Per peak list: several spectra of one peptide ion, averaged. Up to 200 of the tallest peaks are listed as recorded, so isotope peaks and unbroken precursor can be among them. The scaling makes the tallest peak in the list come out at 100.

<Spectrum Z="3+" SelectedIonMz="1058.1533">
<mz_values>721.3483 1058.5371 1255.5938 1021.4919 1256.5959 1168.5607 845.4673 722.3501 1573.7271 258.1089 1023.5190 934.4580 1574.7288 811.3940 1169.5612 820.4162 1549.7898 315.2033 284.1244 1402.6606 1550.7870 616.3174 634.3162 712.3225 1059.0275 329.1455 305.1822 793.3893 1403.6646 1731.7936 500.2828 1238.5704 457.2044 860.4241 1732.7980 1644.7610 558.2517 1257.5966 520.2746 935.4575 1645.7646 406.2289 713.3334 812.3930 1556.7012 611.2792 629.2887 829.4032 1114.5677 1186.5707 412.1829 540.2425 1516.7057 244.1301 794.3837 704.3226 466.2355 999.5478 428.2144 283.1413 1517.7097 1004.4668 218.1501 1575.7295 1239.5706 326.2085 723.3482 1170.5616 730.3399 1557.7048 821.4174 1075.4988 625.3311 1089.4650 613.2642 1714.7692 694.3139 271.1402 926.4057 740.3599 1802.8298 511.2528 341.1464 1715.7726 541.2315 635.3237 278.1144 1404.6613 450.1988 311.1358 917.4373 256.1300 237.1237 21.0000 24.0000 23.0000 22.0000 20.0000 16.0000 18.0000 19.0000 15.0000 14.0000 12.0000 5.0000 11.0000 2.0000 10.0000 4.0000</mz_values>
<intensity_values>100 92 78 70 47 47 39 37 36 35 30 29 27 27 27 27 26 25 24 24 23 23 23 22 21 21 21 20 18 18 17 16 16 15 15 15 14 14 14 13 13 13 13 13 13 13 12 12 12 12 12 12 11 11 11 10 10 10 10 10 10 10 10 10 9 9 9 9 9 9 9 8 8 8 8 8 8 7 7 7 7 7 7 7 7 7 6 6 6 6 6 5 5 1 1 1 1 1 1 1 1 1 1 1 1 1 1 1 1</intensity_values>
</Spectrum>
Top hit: ADAAQTATVYTYNASAGNFSFSNVSNNTSAK - almost certain, 99%
Elemental formula: C135H202N38O51; Intensity explained: 69%; Bonds covered: 24 of 30; Order taken from the database: A1-A3, Y10-N13, A30-K31
Ions assigned: 218.15 y2; 258.11 b3; 271.14 int(AAQ); 278.11 int(YN); 305.18 y3; 311.14 b4-H2O; 329.15 b4; 406.23 y4; 450.20 int(TYNA); 457.20 b5; 511.25 y10++; 520.27 y5; 540.24 b6-H2O; 541.23 b6-NH3; 558.25 b6; 611.28 b7-H2O; 629.29 b7; 634.32 y6; 635.32 y6 isotope; 704.32 y7-NH3; 712.32 b8-H2O; 713.33 b8-H2O isotope; 721.35 y7; 722.35 y7 isotope; 723.35 y7 2nd isotope; 730.34 b8; 811.39 b9-H2O; 812.39 b9-H2O isotope; 820.42 y8; 821.42 y8 isotope; 829.40 b9; 917.44 y9-NH3; 934.46 y9; 935.46 y9 isotope; 1004.47 y10-NH3; 1021.49 y10; 1075.50 b11-H2O; 1168.56 y11; 1169.56 y11 isotope; 1170.56 y11 2nd isotope; 1238.57 b12-H2O; 1239.57 b12-H2O isotope; 1255.59 y12; 1256.60 y12 isotope; 1257.60 y12 2nd isotope; 1402.66 y13; 1403.66 y13 isotope; 1404.66 y13 2nd isotope; 1516.71 y14; 1517.71 y14 isotope; 1556.70 y15-NH3; 1557.70 y15-NH3 isotope; 1573.73 y15; 1574.73 y15 isotope; 1575.73 y15 2nd isotope; 1644.76 y16; 1645.76 y16 isotope; 1714.77 y17-NH3; 1715.77 y17-NH3 isotope; 1731.79 y17; 1732.80 y17 isotope; 1802.83 y18

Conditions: Sample from Escherichia coli. Fragmentation technique: HCD.